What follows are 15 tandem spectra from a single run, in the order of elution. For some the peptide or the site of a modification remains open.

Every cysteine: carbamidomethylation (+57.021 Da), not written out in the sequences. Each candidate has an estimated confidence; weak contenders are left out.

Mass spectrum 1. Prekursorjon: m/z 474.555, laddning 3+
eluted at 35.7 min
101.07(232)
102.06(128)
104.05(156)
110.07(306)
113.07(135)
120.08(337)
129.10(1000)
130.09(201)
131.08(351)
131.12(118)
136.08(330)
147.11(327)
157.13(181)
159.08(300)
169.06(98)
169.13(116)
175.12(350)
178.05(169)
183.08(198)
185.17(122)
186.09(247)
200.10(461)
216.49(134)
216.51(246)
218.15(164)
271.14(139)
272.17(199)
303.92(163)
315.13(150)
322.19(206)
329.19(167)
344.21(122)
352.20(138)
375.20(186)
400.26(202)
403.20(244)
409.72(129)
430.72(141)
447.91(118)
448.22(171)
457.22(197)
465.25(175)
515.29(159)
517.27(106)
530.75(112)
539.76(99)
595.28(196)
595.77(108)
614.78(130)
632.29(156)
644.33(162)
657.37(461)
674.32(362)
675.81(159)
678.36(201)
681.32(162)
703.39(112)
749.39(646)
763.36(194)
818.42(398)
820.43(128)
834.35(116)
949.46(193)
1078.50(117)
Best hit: ASGQEMN(+0.98)GKNWAK - 99%
Chemical formula: C59H92N18O21S
Marked peaks:
* 129.10 = y1-18
* 818.42 = y7
* 131.08 = a2
* 147.11 = y1
* 159.08 = b2
* 101.07 = Imm-Q
* 130.09 = y1-17
* 949.46 = y8
* 218.15 = y2
* 675.81 = y12^2+
* 104.05 = Imm-M
* 632.29 = y11^2+
* 315.13 = int GQE
* 352.20 = y6^2+
* 102.06 = Imm-E
* 1078.50 = y9
* 530.75 = y9-18^2+
* 703.39 = y6
* 539.76 = y9^2+

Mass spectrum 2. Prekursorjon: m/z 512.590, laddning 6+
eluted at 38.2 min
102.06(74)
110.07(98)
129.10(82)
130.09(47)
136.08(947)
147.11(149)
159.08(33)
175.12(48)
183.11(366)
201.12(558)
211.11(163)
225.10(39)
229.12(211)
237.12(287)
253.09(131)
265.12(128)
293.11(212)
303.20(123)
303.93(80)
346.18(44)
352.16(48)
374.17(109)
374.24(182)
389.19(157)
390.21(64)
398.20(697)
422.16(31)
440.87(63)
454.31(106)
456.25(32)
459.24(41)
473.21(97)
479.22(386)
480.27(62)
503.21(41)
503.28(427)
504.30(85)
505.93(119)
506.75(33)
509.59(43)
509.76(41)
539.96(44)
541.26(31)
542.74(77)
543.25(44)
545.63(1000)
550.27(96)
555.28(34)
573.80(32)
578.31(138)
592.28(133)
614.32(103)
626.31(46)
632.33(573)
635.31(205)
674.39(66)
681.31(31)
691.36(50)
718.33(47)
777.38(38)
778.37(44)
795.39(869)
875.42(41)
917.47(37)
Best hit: DHVFVRDEAGHGDPRPEPRPTQSVQSR with an M+1 precursor - 65%
Marked peaks:
* 545.63 = y14^3+
* 479.22 = b13^3+
* 578.31 = y10^2+
* 253.09 = b2
* 110.07 = Imm-H
* 102.06 = Imm-E
* 390.21 = y3
* 440.87 = b12^3+
* 691.36 = y12^2+
* 175.12 = y1
* 352.16 = b3
* 718.33 = b13^2+
* 509.59 = precursor-17^6+
* 509.76 = precursor-17^6+ isotope
* 225.10 = a2

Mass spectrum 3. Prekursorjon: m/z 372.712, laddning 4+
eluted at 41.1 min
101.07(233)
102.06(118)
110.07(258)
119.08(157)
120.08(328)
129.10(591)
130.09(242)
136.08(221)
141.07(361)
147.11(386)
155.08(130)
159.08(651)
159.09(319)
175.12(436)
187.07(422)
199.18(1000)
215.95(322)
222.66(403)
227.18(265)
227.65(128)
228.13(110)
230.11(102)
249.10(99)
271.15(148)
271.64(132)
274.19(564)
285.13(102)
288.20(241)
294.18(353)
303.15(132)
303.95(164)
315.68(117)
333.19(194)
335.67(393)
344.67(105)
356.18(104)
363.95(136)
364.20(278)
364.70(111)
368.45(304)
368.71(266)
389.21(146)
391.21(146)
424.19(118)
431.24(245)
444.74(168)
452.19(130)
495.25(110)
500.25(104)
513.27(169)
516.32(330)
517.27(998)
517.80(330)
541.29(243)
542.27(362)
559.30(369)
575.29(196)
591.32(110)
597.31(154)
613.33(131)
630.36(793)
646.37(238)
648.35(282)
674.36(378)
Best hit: YPKGAIFLFFAGR with an M+1 precursor - 40%
Marked peaks:
* 517.27 = b5
* 630.36 = b6
* 175.12 = y1
* 120.08 = Imm-F
* 648.35 = b12-17^2+
* 541.29 = y10-17^2+
* 136.08 = Imm-Y
* 597.31 = y5
* 389.21 = b3
* 613.33 = b6-17
* 315.68 = b6^2+
* 500.25 = b5-17

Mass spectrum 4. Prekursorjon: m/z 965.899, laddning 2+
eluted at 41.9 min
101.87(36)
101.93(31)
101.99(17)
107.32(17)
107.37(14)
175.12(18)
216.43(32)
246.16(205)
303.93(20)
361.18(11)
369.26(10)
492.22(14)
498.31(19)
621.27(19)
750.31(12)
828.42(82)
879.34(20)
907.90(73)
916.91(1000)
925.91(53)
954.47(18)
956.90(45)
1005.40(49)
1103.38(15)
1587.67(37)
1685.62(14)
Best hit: RVIENTDGS(+79.97)EEEMDAR - 98%
Chemical formula: C72H120N23O35PS
Marked peaks:
* 916.91 = precursor-98^2+
* 246.16 = y2
* 828.42 = b7
* 1005.40 = y9-98
* 956.90 = precursor-18^2+
* 1587.67 = b14-98
* 879.34 = y7
* 498.31 = b4
* 621.27 = y5
* 175.12 = y1
* 954.47 = b9-98
* 1103.38 = y9
* 1685.62 = b14
* 492.22 = y4
* 750.31 = y6
* 361.18 = y3
* 369.26 = b3

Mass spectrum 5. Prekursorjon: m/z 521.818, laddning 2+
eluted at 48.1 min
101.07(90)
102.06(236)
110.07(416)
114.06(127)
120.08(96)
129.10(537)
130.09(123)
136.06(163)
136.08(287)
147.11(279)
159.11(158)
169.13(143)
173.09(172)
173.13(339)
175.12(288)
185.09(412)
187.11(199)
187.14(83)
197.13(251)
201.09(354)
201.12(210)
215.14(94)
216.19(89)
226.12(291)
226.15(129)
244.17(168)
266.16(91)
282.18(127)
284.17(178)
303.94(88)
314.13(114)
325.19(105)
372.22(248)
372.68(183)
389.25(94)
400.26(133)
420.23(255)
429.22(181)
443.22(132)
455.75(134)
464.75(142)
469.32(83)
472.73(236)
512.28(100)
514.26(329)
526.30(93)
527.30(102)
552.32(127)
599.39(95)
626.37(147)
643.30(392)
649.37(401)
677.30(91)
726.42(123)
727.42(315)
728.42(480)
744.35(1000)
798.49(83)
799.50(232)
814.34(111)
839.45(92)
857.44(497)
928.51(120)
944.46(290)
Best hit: (+43.01)-TVTVKVPQK - 35%
Marked peaks:
* 129.10 = y1-18
* 226.12 = b2-18
* 147.11 = y1
* 372.22 = y3
* 799.50 = y7
* 400.26 = y7^2+
* 130.09 = y1-17
* 599.39 = y5
* 101.07 = Imm-Q

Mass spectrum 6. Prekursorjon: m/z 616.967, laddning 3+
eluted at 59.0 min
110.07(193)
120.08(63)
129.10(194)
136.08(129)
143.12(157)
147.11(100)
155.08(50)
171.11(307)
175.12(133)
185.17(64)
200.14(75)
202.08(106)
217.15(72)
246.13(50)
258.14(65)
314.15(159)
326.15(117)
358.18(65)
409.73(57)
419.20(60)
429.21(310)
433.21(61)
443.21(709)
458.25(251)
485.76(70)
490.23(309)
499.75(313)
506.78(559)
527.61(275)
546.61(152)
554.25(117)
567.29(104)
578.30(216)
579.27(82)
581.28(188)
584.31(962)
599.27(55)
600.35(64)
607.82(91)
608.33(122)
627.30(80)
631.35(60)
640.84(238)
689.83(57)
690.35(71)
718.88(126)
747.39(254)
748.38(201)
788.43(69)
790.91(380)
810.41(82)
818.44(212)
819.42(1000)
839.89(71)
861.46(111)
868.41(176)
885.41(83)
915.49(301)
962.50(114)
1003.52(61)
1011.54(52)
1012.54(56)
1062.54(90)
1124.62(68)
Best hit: IGSGGVFRAPS(+79.97)IHGGSGGR - 90%
Chemical formula: C75H122N27O26P
Marked peaks:
* 819.42 = y18-98^2+
* 584.31 = precursor-98^3+
* 790.91 = y17-98^2+
* 490.23 = y6
* 171.11 = b2
* 747.39 = y16-98^2+
* 640.84 = y13-98^2+
* 110.07 = Imm-H
* 868.41 = y18^2+
* 314.15 = y7^2+
* 143.12 = a2
* 175.12 = y1
* 718.88 = y15-98^2+
* 202.08 = int GSG
* 567.29 = y12-98^2+
* 579.27 = y18^3+
* 627.30 = y7
* 839.89 = y17^2+
* 1124.62 = b12-98
* 258.14 = b3
* 358.18 = y4-18
* 120.08 = Imm-F
* 433.21 = y5
* 631.35 = b13-98^2+
* 689.83 = y13^2+
* 1012.54 = b11-98 isotope
* 1011.54 = b11-98

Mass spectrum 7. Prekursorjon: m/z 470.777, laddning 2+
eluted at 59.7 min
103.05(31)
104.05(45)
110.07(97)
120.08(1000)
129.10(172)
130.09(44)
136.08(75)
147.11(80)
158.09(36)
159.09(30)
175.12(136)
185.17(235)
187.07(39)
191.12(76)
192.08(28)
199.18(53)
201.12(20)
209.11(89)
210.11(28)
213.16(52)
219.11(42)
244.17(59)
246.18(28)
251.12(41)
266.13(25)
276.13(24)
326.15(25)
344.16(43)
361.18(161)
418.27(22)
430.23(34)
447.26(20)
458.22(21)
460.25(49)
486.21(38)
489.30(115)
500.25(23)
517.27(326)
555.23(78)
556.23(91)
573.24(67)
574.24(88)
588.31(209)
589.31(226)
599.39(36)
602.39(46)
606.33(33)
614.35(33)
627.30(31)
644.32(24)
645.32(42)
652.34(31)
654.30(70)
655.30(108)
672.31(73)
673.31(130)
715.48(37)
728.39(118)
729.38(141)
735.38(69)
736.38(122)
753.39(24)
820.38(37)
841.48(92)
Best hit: VLD(-18.01)ALNSVK - 40%
Marked peaks:
* 185.17 = a2
* 129.10 = y1-18
* 728.39 = y7
* 841.48 = y8
* 147.11 = y1
* 213.16 = b2
* 130.09 = y1-17
* 430.23 = y4-17
* 614.35 = y6-17
* 246.18 = y2
* 447.26 = y4

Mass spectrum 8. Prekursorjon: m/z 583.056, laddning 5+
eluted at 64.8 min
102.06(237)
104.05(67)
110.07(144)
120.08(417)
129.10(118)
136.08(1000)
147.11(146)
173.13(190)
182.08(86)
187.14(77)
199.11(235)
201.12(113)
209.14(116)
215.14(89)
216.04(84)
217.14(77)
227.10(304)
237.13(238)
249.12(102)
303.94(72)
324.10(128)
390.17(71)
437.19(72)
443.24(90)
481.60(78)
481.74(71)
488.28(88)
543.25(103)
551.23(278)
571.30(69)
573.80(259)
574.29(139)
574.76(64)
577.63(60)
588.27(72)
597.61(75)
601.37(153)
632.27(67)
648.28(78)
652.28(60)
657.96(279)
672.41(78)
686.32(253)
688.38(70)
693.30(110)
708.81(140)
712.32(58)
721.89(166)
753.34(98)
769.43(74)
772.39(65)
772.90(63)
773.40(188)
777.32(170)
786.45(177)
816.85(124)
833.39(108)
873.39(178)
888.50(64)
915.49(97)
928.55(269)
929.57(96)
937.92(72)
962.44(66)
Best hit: YCLNPEYPELSEPTHNHHPHNYY - 99%
Chemical formula: C131H175N35O40S
Marked peaks:
* 136.08 = Imm-Y
* 657.96 = y16^3+
* 551.23 = b4
* 102.06 = Imm-E
* 873.39 = y14^2+
* 777.32 = b6
* 110.07 = Imm-H
* 708.81 = y11^2+
* 324.10 = b2
* 816.85 = y13^2+
* 693.30 = y5
* 182.08 = y1
* 648.28 = b5
* 937.92 = y15^2+
* 437.19 = b3
* 390.17 = int PEY
* 712.32 = y17^3+

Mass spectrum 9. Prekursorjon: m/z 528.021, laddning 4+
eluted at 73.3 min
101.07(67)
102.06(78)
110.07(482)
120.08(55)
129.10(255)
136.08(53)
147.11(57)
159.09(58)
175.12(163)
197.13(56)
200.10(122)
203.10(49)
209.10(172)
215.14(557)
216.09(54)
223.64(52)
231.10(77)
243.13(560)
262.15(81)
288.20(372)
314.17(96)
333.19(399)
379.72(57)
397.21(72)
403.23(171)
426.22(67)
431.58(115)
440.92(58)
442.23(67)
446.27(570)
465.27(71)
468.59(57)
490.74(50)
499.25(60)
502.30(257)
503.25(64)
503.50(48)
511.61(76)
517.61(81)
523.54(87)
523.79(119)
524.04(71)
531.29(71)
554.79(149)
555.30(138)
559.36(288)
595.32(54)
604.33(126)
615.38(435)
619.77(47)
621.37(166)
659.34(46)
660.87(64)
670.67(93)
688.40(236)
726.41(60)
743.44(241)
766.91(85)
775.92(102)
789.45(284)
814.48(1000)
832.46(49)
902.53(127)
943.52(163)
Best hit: VGEHN(+0.98)GGRDLDSLHSFVLR - 40%; alternatively VGEHNGGRDLDSLHSFVLR with an M+1 precursor - 5%
Deamidation and a 13C precursor both add about 1 Da.
Marked peaks (first sequence):
* 110.07 = Imm-H
* 288.20 = y2
* 129.10 = a2
* 621.37 = y5
* 175.12 = y1
* 670.67 = y18^3+
* 102.06 = Imm-E
* 503.25 = y18^4+
* 379.72 = y6^2+
* 120.08 = Imm-F
* 503.50 = y18^4+ isotope
* 619.77 = b12^2+

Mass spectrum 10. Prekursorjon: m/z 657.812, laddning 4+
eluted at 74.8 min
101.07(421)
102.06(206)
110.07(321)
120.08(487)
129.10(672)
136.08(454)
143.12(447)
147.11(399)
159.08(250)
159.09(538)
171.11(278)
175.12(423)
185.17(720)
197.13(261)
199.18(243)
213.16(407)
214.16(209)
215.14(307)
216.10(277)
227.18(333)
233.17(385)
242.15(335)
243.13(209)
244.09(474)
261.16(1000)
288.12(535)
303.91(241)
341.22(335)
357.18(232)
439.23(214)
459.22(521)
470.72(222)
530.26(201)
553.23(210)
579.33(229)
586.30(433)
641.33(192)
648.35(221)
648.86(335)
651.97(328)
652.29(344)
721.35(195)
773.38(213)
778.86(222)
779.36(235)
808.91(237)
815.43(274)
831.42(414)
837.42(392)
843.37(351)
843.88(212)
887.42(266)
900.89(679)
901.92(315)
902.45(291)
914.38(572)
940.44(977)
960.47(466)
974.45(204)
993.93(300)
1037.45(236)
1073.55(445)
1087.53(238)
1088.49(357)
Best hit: VLQLTSWDEDAW(+31.99)ASKDTEAM(+15.99)KR - 35%
Marked peaks:
* 185.17 = a2
* 900.89 = y15^2+
* 159.09 = Imm-W
* 175.12 = y1
* 101.07 = Imm-Q
* 213.16 = b2
* 843.37 = y14^2+
* 341.22 = b3
* 993.93 = y16^2+
* 1037.45 = y17^2+
* 779.36 = y13^2+ isotope
* 778.86 = y13^2+
* 102.06 = Imm-E
* 721.35 = y12^2+

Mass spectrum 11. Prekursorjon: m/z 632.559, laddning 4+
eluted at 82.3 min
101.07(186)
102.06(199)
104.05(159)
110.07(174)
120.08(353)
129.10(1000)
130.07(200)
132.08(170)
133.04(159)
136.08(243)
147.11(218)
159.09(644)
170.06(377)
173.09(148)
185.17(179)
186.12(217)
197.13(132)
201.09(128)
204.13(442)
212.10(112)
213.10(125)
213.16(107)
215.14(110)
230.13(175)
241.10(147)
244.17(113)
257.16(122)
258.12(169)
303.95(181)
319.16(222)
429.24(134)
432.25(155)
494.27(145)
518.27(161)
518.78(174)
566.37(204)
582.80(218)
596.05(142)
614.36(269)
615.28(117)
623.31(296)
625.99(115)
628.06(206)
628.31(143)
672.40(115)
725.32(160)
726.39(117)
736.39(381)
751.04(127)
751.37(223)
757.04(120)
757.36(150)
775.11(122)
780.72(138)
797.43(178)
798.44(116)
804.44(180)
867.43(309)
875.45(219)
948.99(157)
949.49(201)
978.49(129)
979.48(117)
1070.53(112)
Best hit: WAENEFSLRPIESNKFEMNGK with an M+1 precursor - 90%
Chemical formula: C112H168N30O35S
Marked peaks:
* 129.10 = y1-18
* 159.09 = Imm-W
* 204.13 = y2
* 120.08 = Imm-F
* 875.45 = y15^2+
* 147.11 = y1
* 186.12 = y2-18
* 628.06 = precursor-17^4+
* 102.06 = Imm-E
* 230.13 = a2
* 258.12 = b2
* 725.32 = y6
* 104.05 = Imm-M
* 948.99 = y16^2+
* 628.31 = precursor-17^4+ isotope
* 780.72 = y20^3+
* 757.04 = y19^3+
* 1070.53 = y18^2+

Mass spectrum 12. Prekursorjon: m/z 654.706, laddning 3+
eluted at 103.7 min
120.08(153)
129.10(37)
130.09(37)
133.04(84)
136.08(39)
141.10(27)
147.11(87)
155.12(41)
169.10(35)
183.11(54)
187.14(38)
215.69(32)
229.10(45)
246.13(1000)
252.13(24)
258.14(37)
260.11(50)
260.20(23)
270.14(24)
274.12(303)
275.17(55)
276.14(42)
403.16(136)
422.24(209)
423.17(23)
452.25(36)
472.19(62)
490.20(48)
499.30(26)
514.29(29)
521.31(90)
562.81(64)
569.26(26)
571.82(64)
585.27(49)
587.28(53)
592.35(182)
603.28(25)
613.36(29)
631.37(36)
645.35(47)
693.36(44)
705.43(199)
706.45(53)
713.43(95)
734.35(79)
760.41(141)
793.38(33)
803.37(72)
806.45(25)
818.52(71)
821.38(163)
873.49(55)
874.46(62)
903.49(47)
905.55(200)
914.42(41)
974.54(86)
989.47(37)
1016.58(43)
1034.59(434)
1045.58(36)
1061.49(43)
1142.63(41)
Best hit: VCYLPLNTFLLKPVQR with an M+1 precursor - 25%
Marked peaks:
* 120.08 = Imm-F
* 713.43 = y12^2+
* 133.04 = Imm-C(cam)
* 260.11 = b2
* 136.08 = Imm-Y
* 499.30 = y4
* 423.17 = b3

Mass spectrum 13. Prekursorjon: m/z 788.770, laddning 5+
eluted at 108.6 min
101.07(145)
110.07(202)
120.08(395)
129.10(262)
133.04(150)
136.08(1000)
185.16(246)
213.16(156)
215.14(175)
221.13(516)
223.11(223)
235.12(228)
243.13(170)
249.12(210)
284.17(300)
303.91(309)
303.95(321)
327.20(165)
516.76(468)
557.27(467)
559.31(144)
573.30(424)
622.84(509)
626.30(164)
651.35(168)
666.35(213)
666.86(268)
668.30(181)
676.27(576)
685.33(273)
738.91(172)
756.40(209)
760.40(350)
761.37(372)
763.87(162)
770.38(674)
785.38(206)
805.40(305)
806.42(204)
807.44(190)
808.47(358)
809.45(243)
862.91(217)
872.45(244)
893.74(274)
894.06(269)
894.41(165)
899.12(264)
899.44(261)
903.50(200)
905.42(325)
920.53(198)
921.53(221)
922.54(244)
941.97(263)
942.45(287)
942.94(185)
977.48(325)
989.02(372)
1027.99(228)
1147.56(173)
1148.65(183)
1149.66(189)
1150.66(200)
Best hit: TFKELHFEIVSYDDCTANEIHEILEGYQSADHK with an M+1 precursor - 98%
Chemical formula: C174H256N44O59S
Marked peaks:
* 136.08 = Imm-Y
* 221.13 = a2
* 622.84 = b10^2+
* 516.76 = b8^2+
* 557.27 = y5
* 573.30 = b9^2+
* 120.08 = Imm-F
* 905.42 = y8
* 977.48 = y17^2+
* 805.40 = b13^2+
* 284.17 = y2
* 893.74 = b22^3+
* 685.33 = y6
* 666.86 = b11^2+ isotope
* 941.97 = y16^2+
* 129.10 = y1-18
* 185.16 = int IV-28
* 1027.99 = y18^2+
* 862.91 = b14^2+
* 666.35 = b11^2+
* 249.12 = b2
* 756.40 = b6
* 110.07 = Imm-H
* 942.94 = b15^2+
* 668.30 = y6-17
* 215.14 = int EL-28
* 1147.56 = y10
* 243.13 = int EL
* 763.87 = y13^2+
* 213.16 = int IV
* 133.04 = Imm-C(cam)
* 101.07 = Imm-Q

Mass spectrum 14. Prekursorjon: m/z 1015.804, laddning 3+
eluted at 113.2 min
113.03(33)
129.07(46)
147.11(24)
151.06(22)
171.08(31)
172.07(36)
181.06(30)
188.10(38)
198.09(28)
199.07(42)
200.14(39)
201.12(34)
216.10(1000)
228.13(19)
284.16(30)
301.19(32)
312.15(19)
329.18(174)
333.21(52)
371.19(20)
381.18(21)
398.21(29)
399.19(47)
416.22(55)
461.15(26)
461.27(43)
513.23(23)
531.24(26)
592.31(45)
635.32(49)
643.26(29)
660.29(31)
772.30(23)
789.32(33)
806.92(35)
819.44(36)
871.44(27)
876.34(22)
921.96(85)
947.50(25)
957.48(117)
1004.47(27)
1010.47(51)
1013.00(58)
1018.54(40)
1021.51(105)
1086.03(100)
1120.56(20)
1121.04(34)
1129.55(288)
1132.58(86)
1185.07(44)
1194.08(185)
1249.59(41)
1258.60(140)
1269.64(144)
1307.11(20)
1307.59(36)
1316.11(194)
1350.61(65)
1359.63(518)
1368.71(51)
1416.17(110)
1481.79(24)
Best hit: no peptide assigned

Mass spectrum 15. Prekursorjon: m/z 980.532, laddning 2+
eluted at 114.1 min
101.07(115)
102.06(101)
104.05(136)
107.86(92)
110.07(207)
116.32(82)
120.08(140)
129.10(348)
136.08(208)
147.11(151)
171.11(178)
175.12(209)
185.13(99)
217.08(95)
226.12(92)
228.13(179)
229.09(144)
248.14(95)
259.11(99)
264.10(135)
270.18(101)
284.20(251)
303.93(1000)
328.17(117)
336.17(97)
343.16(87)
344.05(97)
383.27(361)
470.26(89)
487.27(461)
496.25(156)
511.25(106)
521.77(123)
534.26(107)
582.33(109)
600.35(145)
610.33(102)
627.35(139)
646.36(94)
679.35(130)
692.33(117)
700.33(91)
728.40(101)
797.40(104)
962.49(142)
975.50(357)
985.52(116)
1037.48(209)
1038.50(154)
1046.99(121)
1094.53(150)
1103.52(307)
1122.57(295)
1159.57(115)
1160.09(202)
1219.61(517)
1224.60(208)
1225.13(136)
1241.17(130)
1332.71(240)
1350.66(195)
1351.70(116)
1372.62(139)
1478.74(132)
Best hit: AVIVVQDIFGW(+3.99)QLPNTR - 85%
Chemical formula: C90H142N24O25
Marked peaks:
* 487.27 = y4
* 383.27 = b4
* 975.50 = y8
* 1122.57 = y9
* 284.20 = b3
* 175.12 = y1
* 1350.66 = y11
* 171.11 = b2
* 600.35 = y5
* 120.08 = Imm-F
* 1478.74 = y12
* 101.07 = Imm-Q
* 582.33 = y5-18
* 728.40 = y6
* 343.16 = int VQD

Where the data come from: Material from Mus musculus was analysed. Sample details: genotype: wild type; health: healthy. For digestion, trypsin was used. Peptides were fragmented with HCD and the spectra were recorded on Q Exactive HF-X.